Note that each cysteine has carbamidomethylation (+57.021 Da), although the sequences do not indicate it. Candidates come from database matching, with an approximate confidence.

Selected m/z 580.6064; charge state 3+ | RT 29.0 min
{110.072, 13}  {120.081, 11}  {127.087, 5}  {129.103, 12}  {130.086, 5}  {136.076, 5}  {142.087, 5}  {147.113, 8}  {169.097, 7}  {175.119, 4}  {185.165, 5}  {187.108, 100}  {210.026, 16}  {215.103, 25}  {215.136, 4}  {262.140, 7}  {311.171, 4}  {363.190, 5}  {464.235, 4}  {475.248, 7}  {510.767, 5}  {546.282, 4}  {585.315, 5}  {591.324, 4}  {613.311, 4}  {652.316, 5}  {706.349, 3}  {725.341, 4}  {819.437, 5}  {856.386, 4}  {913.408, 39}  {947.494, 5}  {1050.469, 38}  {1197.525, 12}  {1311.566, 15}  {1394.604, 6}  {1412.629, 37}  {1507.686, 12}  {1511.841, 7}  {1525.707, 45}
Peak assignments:
- y1+ +K, 147.113
- y2+ +D, 262.140
- y3+ +T, 363.190
- y4+ +T, 464.235
- y6+ +NF, 725.341
- y7+ +M, 856.386
- y8+ +G, 913.408
- y9+ +H, 1050.469
- y10+ +F, 1197.525
- y11+ +N, 1311.566
- y12+ +T, 1412.629
- y13+ +L, 1525.707
- b2+ +DV, 215.103
- y1-H2O+, 129.103
- y1-NH3+, 130.086
- y12-H2O+, 1394.604
- y13-H2O+, 1507.686
- a2+, 187.108
- immonium H, 110.072
- immonium F, 120.081
Best hit: DVLTNFHGMNFTTDK - 0.99
Mods: none
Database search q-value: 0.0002
Protein: Small ribosomal subunit protein eS1 (ACA1_220040, L8GQT3)
Protein positions: 96-110
Taxon: Acanthamoeba castellanii
Measured neutral mass: 1738.797 Da

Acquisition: The sample was taken from Acanthamoeba castellanii str. Neff. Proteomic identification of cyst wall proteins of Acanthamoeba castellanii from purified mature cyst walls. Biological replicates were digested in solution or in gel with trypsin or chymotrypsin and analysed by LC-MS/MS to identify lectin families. The sample: strain: Neff; material: purified mature cyst walls. Proteins were proteolysed with trypsin.